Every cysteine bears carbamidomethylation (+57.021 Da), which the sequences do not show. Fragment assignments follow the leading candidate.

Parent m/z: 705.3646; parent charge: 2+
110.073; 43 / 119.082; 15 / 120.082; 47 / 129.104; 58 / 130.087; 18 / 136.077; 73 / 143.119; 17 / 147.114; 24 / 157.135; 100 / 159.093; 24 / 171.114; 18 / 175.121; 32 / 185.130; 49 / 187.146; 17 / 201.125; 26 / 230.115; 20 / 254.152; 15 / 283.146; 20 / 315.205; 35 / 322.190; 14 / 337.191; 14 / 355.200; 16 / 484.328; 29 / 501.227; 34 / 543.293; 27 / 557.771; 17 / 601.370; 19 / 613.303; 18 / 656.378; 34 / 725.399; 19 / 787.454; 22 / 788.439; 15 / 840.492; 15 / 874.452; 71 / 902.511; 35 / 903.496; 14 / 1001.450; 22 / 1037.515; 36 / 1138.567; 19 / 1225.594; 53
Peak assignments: 157.135 a2, 136.077 immonium Y, 874.452 y8, 129.104 y1-H2O, 1225.594 y11, 185.130 b2, 110.073 immonium H, 1037.515 y9, 656.378 y6, 543.293 y5, 201.125 internal IS, 147.114 y1, 1138.567 y10, 130.087 y1-NH3, 613.303 y11^2, 171.114 internal LG, 143.119 internal LG-CO, 355.200 b4-H2O, 254.152 b3-H2O
Call: AISTYSMLGHTTK
ID confidence: almost certain
PTMs: none; Elemental formula: C61H100N16O20S; Monoisotopic mass: 1408.7021 Da; Error: +8.9 ppm; Cleavages seen: 7 of 12; Protein match: General transcription and DNA repair factor IIH helicase/translocase subunit XPB (ERCC3, P19447); Protein positions: 406-418; Species: Homo sapiens

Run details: In terms of species, the sample is from Homo sapiens. The fragments were produced by HCD.